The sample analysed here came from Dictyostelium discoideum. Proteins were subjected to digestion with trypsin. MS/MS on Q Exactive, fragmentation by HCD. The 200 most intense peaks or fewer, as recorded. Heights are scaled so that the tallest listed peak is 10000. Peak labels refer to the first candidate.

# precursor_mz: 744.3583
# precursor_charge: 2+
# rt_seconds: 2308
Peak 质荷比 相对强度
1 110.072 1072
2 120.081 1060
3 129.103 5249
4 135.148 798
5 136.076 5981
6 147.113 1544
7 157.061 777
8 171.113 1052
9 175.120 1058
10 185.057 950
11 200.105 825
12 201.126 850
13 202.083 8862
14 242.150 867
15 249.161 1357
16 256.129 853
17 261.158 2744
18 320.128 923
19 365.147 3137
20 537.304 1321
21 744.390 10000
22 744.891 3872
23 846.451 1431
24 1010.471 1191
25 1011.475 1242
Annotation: 147.113 y1, 261.158 y2, 537.304 y4, 1010.471 y8, 202.083 b2, 365.147 b3, 129.103 y1-H2O, 185.057 b2-NH3, 136.076 imm. Y, 1011.475 y8 13C
Rank 1: SNYLNTEEYINK (confidence 0.99)
Chemical formula: C65H98N16O24
Bond coverage: 6 of 11
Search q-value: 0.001
Neutral mass: 1486.702 Da
Stretches of unproven order: S1-N2, N5-E8, Y9-I10